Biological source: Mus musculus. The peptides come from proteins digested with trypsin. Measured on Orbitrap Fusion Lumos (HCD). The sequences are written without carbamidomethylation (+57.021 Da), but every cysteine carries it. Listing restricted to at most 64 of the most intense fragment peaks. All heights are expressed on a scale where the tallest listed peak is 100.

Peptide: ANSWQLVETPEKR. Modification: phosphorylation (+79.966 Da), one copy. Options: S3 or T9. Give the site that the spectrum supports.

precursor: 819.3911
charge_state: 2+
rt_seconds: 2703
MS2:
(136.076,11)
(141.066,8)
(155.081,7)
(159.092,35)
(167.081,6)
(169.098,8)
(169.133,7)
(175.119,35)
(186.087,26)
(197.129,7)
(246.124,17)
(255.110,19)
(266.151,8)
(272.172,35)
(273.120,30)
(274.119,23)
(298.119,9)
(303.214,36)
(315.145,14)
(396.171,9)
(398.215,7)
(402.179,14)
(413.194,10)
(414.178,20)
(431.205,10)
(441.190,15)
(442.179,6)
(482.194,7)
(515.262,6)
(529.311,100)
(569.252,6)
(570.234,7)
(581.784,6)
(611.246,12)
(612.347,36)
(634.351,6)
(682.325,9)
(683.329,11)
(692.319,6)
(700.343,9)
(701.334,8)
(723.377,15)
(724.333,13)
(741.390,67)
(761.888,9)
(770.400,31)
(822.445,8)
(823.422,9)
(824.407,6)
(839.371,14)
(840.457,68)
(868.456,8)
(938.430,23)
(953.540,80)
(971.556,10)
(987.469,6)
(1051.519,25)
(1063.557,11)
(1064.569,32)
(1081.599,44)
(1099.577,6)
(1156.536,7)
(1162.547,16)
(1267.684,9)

The site that agrees with b3 at 273.120, y7 at 938.430 and y8 at 1051.519 is T9 and not S3. ANSWQLVET(ph)PEKR, with T9 as the site.

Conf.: near certain
Peak identities: 175.119 [y1]; 303.214 [y2]; 529.311 [y4]; 839.371 [y6]; 938.430 [y7]; 1051.519 [y8]; 683.329 [y10²⁺]; 186.087 [b2]; 273.120 [b3]; 700.343 [b6]; 612.347 [y5-H3PO4]; 692.319 [y5-H2O]; 741.390 [y6-H3PO4]; 840.457 [y7-H3PO4]; 953.540 [y8-H3PO4]; 1081.599 [y9-H3PO4]; 1162.547 [y9-NH3]; 581.784 [y9-NH3²⁺]; 1267.684 [y10-H3PO4]; 634.351 [y10-H3PO4²⁺]; 255.110 [b3-H2O]; 441.190 [b4-H2O]; 442.179 [b4-NH3]; 569.252 [b5-H2O]; 570.234 [b5-NH3]; 682.325 [b6-H2O]; 770.400 [precursor-H3PO4²⁺]; 246.124 [int. SW-CO]; 274.119 [int. SW]; 315.145 [int. WQ]; 402.179 [int. SWQ]; 515.262 [int. SWQL]; 159.092 [imm. W]